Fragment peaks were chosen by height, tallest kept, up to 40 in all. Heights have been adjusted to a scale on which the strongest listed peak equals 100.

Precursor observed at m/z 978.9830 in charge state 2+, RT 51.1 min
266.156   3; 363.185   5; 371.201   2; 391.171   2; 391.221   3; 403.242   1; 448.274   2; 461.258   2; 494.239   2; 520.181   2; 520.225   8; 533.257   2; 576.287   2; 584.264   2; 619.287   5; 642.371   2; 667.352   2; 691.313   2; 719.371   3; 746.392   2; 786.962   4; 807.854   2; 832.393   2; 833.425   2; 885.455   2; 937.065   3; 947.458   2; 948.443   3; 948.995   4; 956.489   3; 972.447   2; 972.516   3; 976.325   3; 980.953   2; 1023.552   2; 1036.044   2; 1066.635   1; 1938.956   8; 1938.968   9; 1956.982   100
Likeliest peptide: (cam)-FWEVVNLEHGIDQTGR
Match confidence: low
Peak annotations: 520.23 -> b3, 619.29 -> b4, 363.19 -> a2, 719.37 -> y13²⁺, 832.39 -> b6, 391.17 -> b2, 746.39 -> y7

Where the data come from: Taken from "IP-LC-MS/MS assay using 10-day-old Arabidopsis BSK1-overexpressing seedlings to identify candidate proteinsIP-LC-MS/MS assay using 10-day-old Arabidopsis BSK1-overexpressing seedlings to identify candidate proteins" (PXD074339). The sample originates from Arabidopsis thaliana. The digestion used trypsin. Instrument = timsTOF Pro; fragmentation = CID.